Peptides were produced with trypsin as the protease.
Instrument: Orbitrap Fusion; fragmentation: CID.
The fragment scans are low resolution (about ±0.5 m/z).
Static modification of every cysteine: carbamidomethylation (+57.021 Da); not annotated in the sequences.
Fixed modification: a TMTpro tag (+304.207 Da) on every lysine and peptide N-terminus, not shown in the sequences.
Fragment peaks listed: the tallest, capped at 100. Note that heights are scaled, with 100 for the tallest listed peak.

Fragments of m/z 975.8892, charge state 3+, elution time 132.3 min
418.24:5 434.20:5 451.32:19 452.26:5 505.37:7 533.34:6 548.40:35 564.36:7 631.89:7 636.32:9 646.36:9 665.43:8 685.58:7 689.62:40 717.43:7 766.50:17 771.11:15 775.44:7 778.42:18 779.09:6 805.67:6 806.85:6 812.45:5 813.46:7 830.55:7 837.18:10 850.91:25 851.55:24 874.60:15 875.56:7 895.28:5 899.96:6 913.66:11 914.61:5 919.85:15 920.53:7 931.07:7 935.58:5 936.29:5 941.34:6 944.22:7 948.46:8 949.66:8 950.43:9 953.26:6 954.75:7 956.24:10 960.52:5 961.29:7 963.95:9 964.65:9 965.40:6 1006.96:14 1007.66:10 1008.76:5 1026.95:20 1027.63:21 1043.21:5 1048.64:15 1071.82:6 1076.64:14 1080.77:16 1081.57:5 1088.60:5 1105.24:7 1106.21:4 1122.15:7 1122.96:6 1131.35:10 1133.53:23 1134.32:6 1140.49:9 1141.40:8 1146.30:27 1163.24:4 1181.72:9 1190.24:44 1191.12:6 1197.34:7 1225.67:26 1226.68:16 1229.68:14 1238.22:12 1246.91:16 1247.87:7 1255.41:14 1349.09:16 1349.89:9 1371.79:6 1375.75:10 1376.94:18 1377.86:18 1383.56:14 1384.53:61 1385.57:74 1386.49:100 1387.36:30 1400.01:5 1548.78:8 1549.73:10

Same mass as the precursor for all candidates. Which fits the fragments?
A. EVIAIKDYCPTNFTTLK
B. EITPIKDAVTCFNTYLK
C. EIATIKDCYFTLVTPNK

A, sequence EVIAIKDYCPTNFTTLK.

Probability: 0.99
Matched peaks: 1385.57 (y9), 689.62 (b7 2+), 1225.67 (y8), 850.91 (b9 2+), 1027.63 (y6), 451.32 (y1), 1377.86 (b7), 766.50 (y4), 1080.77 (b13 2+), 1246.91 (y16 2+), 1226.68 (y8 iso1), 771.11 (b8 2+), 1048.64 (y12 2+), 1006.96 (b12 2+), 913.66 (y5), 1131.35 (b14 2+), 1549.73 (y10 iso1), 1181.72 (b15 2+), 1140.49 (y14 2+), 646.36 (b3), 950.43 (b11 2+), 1548.78 (y10), 665.43 (y3), 830.55 (b5), 1197.34 (y15 2+), 505.37 (a2), 717.43 (b4), 1105.24 (y13 2+), 631.89 (b6 2+), 1122.15 (b14-H2O 2+), 564.36 (y2), 533.34 (b2), 914.61 (y5 iso1), 452.26 (y1 iso1), 812.45 (b5-H2O)